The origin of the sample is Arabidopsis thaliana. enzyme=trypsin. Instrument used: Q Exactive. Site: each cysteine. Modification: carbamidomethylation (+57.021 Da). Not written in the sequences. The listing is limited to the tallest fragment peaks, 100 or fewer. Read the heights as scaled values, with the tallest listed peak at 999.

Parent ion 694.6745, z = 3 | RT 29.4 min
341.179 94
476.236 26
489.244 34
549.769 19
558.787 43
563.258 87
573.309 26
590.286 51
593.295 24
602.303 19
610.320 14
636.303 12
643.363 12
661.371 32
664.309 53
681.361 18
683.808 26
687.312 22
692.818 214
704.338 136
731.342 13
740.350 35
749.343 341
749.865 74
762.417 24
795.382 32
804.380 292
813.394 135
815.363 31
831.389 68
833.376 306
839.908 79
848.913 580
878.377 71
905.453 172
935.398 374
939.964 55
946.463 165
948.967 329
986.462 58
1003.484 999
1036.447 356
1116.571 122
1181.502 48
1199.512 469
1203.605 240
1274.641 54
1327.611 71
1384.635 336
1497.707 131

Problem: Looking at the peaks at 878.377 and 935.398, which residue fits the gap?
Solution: The interval measures 57.021 and matches glycine (G), residue mass 57.021.

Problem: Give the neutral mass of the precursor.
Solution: 2081.002 Da, i.e. (m/z − 1.00728) × 3.

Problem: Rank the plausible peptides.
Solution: ANSLAQLGKYTGEGESEEAK [very high, 99%]

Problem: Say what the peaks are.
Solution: 476.236: y4, 664.309: y12(2+), 681.361: b7-NH3, 683.808: y13-H2O(2+), 692.818: y13(2+), 740.350: y14-H2O(2+), 749.343: y7, 795.382: b16-NH3(2+), 804.380: y15-H2O(2+), 813.394: y15(2+), 839.908: y16-H2O(2+), 848.913: y16(2+), 878.377: y8, 905.453: y17(2+), 935.398: y9, 939.964: y18-H2O(2+), 948.967: y18(2+), 1036.447: y10, 1181.502: y11-H2O, 1199.512: y11, 1327.611: y12, 1384.635: y13, 1497.707: y14
Probable co-eluting peptide: LASIGLENTEANR (2+, m/z 694.37): 489.244: y4, 704.338: y6, 833.376: y7, 946.463: y8, 1003.484: y9, 1116.571: y10, 1203.605: y11, 1274.641: y12